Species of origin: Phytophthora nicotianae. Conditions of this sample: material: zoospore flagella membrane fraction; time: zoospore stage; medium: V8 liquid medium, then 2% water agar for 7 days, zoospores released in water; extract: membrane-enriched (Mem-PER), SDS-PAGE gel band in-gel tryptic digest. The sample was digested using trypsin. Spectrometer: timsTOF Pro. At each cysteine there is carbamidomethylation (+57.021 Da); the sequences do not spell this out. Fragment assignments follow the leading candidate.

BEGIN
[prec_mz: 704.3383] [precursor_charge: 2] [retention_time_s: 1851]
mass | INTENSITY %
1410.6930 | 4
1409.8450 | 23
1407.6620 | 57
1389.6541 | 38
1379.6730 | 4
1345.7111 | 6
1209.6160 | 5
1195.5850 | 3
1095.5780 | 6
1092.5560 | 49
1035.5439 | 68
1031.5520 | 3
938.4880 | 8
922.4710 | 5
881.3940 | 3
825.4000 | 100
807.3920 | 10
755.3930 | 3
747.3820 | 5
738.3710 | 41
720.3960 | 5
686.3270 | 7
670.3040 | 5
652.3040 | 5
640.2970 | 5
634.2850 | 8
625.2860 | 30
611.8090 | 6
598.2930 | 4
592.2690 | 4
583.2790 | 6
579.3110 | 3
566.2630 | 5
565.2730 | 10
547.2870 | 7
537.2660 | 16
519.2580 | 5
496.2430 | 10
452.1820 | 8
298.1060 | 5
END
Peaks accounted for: 496.2430 [y4] | 625.2860 [y5] | 738.3710 [y6] | 825.4000 [y7] | 938.4880 [y8] | 1035.5439 [y9] | 1092.5560 [y10] | 583.2790 [b6] | 670.3040 [b7] | 807.3920 [y7-18] | 298.1060 [b3-18] | 452.1820 [b5-18] | 565.2730 [b6-18] | 652.3040 [b7-18] | 1407.6620 [precursor]
Sequence: Q[Deamidated]GEGPLSLEDFSK, 98%
Molecular formula: C61H94N14O24; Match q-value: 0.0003; Protein: Fatty acid amide hydrolase (AM587_10014015, W2KXN0); Residues: 113-125; Species: Phytophthora nicotianae; Neutral mass: 1406.662 Da; Residues whose order the peaks leave open: Q1-E3, D10-K13